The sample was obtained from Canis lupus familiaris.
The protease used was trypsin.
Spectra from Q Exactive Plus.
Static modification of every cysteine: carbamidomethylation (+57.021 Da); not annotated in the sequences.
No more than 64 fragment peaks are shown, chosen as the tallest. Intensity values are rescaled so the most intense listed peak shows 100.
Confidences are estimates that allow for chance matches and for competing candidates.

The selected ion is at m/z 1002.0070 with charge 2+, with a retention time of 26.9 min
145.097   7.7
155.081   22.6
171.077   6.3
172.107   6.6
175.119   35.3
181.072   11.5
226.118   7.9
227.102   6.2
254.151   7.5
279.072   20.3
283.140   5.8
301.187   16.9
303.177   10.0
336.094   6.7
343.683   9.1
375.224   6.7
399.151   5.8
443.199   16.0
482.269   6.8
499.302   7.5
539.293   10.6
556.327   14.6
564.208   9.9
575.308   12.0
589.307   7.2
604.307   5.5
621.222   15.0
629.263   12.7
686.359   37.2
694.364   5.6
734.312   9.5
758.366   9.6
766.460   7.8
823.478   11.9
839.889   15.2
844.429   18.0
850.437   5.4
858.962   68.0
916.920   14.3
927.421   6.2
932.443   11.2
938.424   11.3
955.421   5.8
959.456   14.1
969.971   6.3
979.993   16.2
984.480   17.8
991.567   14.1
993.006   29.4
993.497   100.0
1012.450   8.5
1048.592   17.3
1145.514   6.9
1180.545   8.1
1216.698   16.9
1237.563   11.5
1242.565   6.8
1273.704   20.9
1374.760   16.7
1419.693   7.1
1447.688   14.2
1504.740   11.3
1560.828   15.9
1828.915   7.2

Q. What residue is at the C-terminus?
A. Arginine (R)

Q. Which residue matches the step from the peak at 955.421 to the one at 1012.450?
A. The interval measures 57.029 and matches glycine (G), residue mass 57.021.

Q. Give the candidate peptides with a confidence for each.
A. NGDRGETGPAGPAGPIGPVGAR
Assignment confidence: very strong, 99%

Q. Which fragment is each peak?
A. {"155.081": "internal-GP", "175.119": "y1", "226.118": "internal-GPA", "254.151": "internal-GPV", "283.140": "internal-GPAG", "303.177": "y3", "443.199": "b4", "482.269": "y5-NH3", "499.302": "y5", "539.293": "y6-NH3", "556.327": "y6", "629.263": "b6", "766.460": "y8", "823.478": "y9", "850.437": "y19-NH3(2+)", "858.962": "y19(2+)", "955.421": "b10", "991.567": "y11", "993.006": "precursor-H2O(2+)", "993.497": "precursor-NH3(2+)", "1012.450": "b11", "1048.592": "y12", "1180.545": "b13", "1216.698": "y14", "1237.563": "b14", "1273.704": "y15", "1374.760": "y16", "1419.693": "a16", "1447.688": "b16", "1504.740": "b17", "1560.828": "y18", "1828.915": "b21"}